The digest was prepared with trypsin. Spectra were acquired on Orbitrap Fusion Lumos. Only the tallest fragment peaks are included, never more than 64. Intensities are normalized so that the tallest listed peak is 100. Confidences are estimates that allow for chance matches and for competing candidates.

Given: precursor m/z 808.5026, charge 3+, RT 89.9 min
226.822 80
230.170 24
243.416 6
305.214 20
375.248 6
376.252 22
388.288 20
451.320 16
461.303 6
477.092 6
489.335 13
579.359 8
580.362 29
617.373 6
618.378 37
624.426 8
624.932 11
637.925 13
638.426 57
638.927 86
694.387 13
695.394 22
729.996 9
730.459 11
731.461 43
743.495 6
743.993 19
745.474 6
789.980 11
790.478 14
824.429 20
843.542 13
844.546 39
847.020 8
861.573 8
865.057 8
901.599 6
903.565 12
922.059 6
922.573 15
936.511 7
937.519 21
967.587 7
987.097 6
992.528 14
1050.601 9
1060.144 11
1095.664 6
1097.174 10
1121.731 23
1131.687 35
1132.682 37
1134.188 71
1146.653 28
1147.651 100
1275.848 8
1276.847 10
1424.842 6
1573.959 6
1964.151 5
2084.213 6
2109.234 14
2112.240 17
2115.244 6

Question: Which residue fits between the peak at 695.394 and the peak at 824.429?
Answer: The residue mass of glutamate (E) is 129.043, which matches the gap of 129.035.

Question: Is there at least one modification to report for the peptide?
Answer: Yes. To be listed: a TMTpro tag on the N-terminus, a TMTpro tag on K6 and a TMTpro tag on K13.

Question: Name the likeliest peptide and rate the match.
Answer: [TMTpro]-ALELLK[TMTpro]PLLEDEK[TMTpro] (0.99)

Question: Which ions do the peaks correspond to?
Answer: 305.214 -> whole tag | 376.252 -> b1 | 451.320 -> y1 | 489.335 -> b2 | 580.362 -> y2 | 618.378 -> b3 | 638.927 -> b6^2 | 695.394 -> y3 | 731.461 -> b4 | 743.993 -> b8^2 | 790.478 -> y8^2 | 824.429 -> y4 | 844.546 -> b5 | 847.020 -> y9^2 | 865.057 -> b10^2 | 903.565 -> y10^2 | 922.573 -> b11^2 | 937.519 -> y5 | 987.097 -> b12^2 | 1050.601 -> y6 | 1147.651 -> y7 | 1276.847 -> b6

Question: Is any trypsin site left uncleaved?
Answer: No missed sites.